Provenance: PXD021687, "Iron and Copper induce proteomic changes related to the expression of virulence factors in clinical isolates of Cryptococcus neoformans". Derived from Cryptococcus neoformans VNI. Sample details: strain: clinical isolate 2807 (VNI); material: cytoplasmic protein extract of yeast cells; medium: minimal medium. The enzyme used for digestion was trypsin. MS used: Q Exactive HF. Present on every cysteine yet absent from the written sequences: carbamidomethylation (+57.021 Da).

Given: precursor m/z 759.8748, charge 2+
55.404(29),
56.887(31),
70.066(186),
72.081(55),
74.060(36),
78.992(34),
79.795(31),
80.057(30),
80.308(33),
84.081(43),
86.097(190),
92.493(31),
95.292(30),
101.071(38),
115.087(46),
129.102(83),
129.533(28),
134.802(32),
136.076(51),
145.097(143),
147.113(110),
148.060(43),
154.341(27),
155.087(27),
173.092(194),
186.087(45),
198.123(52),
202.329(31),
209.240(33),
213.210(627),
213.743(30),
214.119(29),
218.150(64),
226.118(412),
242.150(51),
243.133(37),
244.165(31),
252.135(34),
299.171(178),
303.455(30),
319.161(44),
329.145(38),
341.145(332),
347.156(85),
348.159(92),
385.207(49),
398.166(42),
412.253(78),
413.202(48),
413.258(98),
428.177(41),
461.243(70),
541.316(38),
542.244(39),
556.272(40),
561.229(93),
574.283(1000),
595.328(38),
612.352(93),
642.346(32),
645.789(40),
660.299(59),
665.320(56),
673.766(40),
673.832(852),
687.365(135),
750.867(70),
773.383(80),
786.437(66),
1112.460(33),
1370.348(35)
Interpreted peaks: 70.07 [P immonium], 72.08 [V immonium], 74.06 [T immonium], 84.08 [K-NH3 immonium], 86.10 [L/I immonium], 101.07 [Q immonium], 129.10 [y1-H2O], 136.08 [Y immonium], 145.10 [a2], 147.11 [y1], 173.09 [b2], 198.12 [internal PQ-CO], 226.12 [internal PQ], 242.15 [a3], 252.14 [b3-H2O], 319.16 [y3], 341.15 [internal PQD], 385.21 [y8-NH3++], 398.17 [internal PQDG], 428.18 [internal PGTGD], 556.27 [y6-H2O], 561.23 [internal PQDGY], 574.28 [y6], 660.30 [internal PQDGYV], 665.32 [y13-NH3++], 673.83 [y13++], 687.37 [y7], 750.87 [p-H2O++], 786.44 [y8]
Proposed sequence: ATPQDGYVIPGTGDK [90%]
Molecular formula: C66H103N17O24
Calculated mass: 1517.7362 Da
Error: -0.8 ppm
Bond coverage: 6 of 14
From protein: Oxidoreductase (CNAG_04955, J9VL98)
Location: 218-232
Species: Cryptococcus neoformans
Order not shown by the fragments: A1-T2, P3-Y7, P10-T12, G13-D14